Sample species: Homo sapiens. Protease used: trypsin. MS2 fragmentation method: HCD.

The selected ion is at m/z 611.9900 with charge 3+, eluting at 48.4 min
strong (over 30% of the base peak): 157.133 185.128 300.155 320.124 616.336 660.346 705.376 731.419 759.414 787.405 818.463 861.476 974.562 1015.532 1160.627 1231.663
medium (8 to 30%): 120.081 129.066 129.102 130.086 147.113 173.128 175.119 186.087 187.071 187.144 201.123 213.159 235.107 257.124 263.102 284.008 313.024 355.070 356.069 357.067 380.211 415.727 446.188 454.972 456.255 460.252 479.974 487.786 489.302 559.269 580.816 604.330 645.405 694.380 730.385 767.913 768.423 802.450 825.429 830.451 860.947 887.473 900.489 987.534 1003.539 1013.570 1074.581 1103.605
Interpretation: LADFGVAGQ[+0.9840]LTDTQIKR
Estimated probability: 0.90
Could also be: n/a
Monoisotopic mass: 1832.9632 Da
Precursor error: -8.2 ppm
Intensity explained: 36%
Backbone bonds with an ion: 11 of 16
Assignments:
m/z 120.081: imm. F
m/z 157.133: a2
m/z 175.119: y1
m/z 185.128: b2
m/z 300.155: b3
m/z 320.124: int DFG
m/z 446.188: int TDTQ
m/z 487.786: y8++
m/z 580.816: y10++
m/z 616.336: y11++
m/z 645.405: y5
m/z 694.380: y13++
m/z 767.913: y14++
m/z 825.429: y15++
m/z 860.947: y16++
m/z 861.476: y7
m/z 974.562: y8
m/z 1103.605: y9
m/z 1160.627: y10
m/z 1231.663: y11